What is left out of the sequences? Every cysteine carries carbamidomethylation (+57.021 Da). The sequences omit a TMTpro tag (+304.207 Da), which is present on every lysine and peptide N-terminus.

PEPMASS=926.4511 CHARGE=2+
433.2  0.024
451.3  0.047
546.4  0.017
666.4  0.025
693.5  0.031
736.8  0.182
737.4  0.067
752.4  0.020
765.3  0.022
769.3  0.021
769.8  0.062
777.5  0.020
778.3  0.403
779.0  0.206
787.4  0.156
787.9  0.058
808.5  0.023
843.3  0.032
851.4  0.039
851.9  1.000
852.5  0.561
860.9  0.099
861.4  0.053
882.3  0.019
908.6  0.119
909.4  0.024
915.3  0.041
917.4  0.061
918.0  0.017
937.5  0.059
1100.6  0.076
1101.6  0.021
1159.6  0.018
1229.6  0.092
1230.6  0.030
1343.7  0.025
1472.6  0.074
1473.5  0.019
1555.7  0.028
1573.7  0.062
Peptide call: QIFDEYENETFL
Confidence: 90%
Error: -1.2 ppm
Explained intensity: 17%
Cleavages seen: 10 of 11
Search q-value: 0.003
Protein's organism: Homo sapiens
Observed mass: 1850.888 Da
Specificity: one end was not made by the enzyme
Residues the ladder does not order: F11-L12
Interpreted peaks: 1229.6 [b7], 1100.6 [b6], 1472.6 [b9], 1573.7 [b10], 917.4 [parent-H2O++], 937.5 [b5], 693.5 [b3], 1230.6 [b7 13C], 1555.7 [b10-H2O], 1343.7 [b8], 433.2 [b1], 808.5 [b4], 1101.6 [b6 13C], 752.4 [y6], 1473.5 [b9 13C], 546.4 [b2]

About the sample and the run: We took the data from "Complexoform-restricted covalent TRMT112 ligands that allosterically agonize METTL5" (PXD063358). The sample originates from Homo sapiens. The sample: strain: Ramos; material: cells; extract: streptavidin enrichment of probe-labelled proteins (protein-directed ABPP); method: TMT multiplex, MS3, Orbitrap; multiplexed conditions: DMSO or competitors FWG-1A, FWG-1B, FWG-2A, FWG-2B (50 µM, 3 h) followed by alkyne probes FWG-3A, FWG-3B, FWG-4A, FWG-4B (10 µM, 1 h); fraction: 05. The peptides come from proteins digested with trypsin. Frag. method: CID. Fragment tolerance: 0.5 m/z.